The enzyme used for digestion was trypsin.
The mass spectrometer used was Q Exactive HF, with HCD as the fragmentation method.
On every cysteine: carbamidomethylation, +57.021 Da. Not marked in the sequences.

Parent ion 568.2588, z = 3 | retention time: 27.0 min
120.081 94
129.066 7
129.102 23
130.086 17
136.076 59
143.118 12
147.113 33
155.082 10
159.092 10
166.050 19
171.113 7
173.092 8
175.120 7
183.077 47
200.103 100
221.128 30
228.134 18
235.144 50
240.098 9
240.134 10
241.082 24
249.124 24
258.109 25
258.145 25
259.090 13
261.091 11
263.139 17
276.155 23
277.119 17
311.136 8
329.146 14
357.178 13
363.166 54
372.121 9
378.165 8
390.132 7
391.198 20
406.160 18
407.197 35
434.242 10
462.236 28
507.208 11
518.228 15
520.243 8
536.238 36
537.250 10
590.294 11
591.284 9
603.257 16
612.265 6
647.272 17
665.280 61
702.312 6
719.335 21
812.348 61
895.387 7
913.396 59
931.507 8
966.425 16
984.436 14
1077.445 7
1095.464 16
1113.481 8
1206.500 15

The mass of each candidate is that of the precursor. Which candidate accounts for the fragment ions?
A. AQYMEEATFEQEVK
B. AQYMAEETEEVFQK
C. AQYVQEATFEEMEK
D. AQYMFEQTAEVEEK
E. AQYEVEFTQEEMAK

C.

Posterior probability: 99%
Explained peaks: imm. F (120.081), y1-H2O (129.102), y1-NH3 (130.086), imm. Y (136.076), y1 (147.113), int AT-H2O (155.082), int AT (173.092), b2-NH3 (183.077), b2 (200.103), int TF-CO (221.128), int VQ (228.134), int YV-CO (235.144), int QE-H2O (240.098), int EE-H2O (241.082), int TF (249.124), int QE (258.109), y2-H2O (258.145), int EE (259.090), int EM (261.091), int YV (263.139), y2 (276.155), int FE (277.119), int QEA-H2O (311.136), int QEA (329.146), int VQE (357.178), b3 (363.166), int EEM-H2O (372.121), int TFE (378.165), int EEM (390.132), int QYV (391.198), int FEE (406.160), y3 (407.197), a4 (434.242), b4 (462.236), int TFEE (507.208), y4-H2O (518.228), int YVQE (520.243), y4 (536.238), b5 (590.294), y10-H2O++ (612.265), y5-H2O (647.272), y5 (665.280), b6-NH3 (702.312), b6 (719.335), y6 (812.348), y7-H2O (895.387), y7 (913.396), y8-H2O (966.425), y8 (984.436), y9-H2O (1095.464), y9 (1113.481)